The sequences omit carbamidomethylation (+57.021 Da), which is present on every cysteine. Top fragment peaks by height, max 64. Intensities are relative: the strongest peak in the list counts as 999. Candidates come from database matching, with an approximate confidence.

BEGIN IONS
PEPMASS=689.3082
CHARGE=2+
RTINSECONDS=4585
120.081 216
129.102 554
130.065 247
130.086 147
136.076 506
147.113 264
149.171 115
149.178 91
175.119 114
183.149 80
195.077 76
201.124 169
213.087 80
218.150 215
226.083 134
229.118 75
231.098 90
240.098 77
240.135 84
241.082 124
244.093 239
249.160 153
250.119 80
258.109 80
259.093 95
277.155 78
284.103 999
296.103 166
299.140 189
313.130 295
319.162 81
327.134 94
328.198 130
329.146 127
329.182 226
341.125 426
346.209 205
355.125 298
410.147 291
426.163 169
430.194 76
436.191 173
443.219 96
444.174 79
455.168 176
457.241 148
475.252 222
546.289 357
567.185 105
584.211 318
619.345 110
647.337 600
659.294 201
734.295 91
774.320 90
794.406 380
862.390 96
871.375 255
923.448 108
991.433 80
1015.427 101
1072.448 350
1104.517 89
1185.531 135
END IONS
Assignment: WNGN[Ammonia-loss]EFTAEQAK
P(correct): 0.55
Competing matches: WN[Ammonia-loss]GNEFTAEQAK (0.15)
Too few site-determining ions to place the modification firmly.
Precursor neutral mass: 1376.602 Da
Peak labels, assuming the first: 147.113 = y(1) | 218.150 = y(2) | 346.209 = y(3) | 475.252 = y(4) | 546.289 = y(5) | 647.337 = y(6) | 794.406 = y(7) | 923.448 = y(8) | 455.168 = b(4) | 584.211 = b(5) | 129.102 = y(1)-H2O | 130.086 = y(1)-NH3 | 201.124 = y(2)-NH3 | 328.198 = y(3)-H2O | 329.182 = y(3)-NH3 | 457.241 = y(4)-H2O | 284.103 = b(2)-NH3 | 341.125 = b(3)-NH3 | 567.185 = b(5)-NH3 | 240.098 = int(EQ-H2O) | 258.109 = int(EQ) | 329.146 = int(AEQ) | 430.194 = int(TAEQ) | 120.081 = imm(F)

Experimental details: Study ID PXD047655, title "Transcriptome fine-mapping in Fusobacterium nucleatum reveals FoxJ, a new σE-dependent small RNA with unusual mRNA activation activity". The biological source of the sample is Fusobacterium nucleatum subsp. nucleatum ATCC 23726. The protease used was trypsin. Mass spectrometer Orbitrap Fusion, fragmentation HCD.